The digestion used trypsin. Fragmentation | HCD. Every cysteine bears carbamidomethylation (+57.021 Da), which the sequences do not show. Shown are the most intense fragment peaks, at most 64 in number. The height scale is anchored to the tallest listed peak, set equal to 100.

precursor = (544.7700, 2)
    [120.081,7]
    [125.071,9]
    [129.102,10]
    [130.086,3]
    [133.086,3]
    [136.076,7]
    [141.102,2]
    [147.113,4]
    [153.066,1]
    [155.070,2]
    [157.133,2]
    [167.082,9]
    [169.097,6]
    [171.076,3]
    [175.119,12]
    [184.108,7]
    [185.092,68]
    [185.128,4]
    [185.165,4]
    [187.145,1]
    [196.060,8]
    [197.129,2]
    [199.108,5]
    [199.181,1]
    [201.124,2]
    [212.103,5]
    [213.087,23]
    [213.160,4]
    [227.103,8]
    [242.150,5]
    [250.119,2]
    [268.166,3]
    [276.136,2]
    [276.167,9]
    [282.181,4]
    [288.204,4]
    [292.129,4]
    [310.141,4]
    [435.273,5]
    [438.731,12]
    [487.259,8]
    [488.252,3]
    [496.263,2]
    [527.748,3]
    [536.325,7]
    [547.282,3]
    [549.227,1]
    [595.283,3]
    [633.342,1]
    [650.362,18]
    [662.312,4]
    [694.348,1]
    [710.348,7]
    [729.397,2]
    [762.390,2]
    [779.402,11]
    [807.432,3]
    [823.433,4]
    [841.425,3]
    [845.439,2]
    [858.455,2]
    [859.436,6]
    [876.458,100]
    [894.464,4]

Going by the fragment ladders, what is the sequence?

The precursor, m/z 544.7700 with charge state 2+, has neutral mass 1087.525 Da.

y-ion series, C-terminus onward, starting at 19.018 (water plus a proton):
y1 175.119: +156.101 = R
y2 288.204: +113.085 = L/I
y3 435.273: +147.069 = F
y4 536.325: +101.052 = T
y5 650.362: +114.037 = N
y6 779.402: +129.040 = E
y7 876.458: +97.056 = P
Difference between MH+ and the last y ion: 212.07 = tentatively D + P, order unknown

The b ions, taken from the N-terminus, build up from a proton (1.007):
b2 213.087: +212.080 = tentatively D + P, order unknown
b3 310.141: +97.054 = P

Partial sequence: (212.080 Da)PENTFLR. L stands for leucine or isoleucine, which have the same mass.

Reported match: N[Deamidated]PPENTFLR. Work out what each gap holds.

- N[Deamidated]P: calculated 212.080, observed 212.080
Its calculated mass is 1087.530 Da, and the precursor gives 1087.525.

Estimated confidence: near certain
Fragment assignments:
876.458: y7
185.092: a2
213.087: b2
650.362: y5
175.119: y1
438.731: y7^2
779.402: y6
196.060: b2-17
487.259: y8^2
227.103: int(PE)
536.325: y4
120.081: imm(F)
859.436: y7-17
199.108: int(PE-28)
435.273: y3
288.204: y2
292.129: b3-18
310.141: b3
858.455: y7-18
633.342: y5-17